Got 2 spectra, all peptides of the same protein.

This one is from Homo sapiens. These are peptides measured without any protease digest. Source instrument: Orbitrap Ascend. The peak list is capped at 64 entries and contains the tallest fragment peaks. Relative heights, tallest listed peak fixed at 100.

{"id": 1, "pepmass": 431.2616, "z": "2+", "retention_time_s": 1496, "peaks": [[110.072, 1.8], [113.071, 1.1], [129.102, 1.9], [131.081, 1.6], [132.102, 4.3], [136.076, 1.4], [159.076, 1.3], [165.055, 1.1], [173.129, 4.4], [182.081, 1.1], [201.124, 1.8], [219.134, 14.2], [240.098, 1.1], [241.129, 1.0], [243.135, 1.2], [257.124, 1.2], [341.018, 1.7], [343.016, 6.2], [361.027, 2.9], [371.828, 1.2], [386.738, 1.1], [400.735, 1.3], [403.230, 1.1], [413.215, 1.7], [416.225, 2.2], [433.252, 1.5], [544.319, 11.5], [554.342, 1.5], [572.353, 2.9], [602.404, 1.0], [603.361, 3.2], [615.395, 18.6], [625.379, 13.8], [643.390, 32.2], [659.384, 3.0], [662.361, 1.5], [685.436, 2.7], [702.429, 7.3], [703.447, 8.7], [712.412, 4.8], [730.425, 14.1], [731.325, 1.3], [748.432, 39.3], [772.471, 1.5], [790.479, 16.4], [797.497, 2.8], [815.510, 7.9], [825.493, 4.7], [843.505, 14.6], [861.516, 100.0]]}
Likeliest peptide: ASTRKVSL
Posterior probability: 0.99
Peaks accounted for: y1 (132.102), y2 (219.134), y5 (602.404), y6 (703.447), y7 (790.479), b2 (159.076), b4 (416.225), b5 (544.319), b6 (643.390), b7 (730.425), y2-H2O (201.124), y6-H2O (685.436), y7-H2O (772.471), y7-H2O 2+ (386.738), b6-H2O (625.379), b7-H2O (712.412), a2 (131.081), a6 (615.395), a7 (702.429), precursor (861.516)

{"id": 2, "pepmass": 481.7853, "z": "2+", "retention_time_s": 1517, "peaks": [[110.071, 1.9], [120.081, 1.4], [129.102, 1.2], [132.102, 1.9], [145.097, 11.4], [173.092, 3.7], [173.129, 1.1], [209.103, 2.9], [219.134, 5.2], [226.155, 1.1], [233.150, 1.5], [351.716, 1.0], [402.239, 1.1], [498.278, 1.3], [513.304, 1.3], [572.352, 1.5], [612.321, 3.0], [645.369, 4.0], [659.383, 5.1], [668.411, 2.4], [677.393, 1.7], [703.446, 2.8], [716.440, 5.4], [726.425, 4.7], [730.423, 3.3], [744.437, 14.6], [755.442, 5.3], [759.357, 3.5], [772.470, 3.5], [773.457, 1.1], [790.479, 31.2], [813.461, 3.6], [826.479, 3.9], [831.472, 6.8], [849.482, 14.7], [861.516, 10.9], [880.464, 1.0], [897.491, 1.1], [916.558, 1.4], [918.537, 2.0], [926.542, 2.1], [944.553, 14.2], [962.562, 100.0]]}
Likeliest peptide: TASTRKVSL
Posterior probability: 0.99
Peaks accounted for: y1 (132.102), y2 (219.134), y6 (703.446), y7 (790.479), y8 (861.516), b2 (173.092), b6 (645.369), b7 (744.437), b8 (831.472), y7-H2O (772.470), y7-NH3 (773.457), b7-H2O (726.425), b8-H2O (813.461), a2 (145.097), a7 (716.440), precursor (962.562)

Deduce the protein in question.
Cystic fibrosis transmembrane conductance regulator (CFTR, P13569).

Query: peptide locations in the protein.
TASTRKVSL (788-796), ASTRKVSL (789-796).

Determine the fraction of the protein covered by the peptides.
A total of 9 of 1480 residues (1%).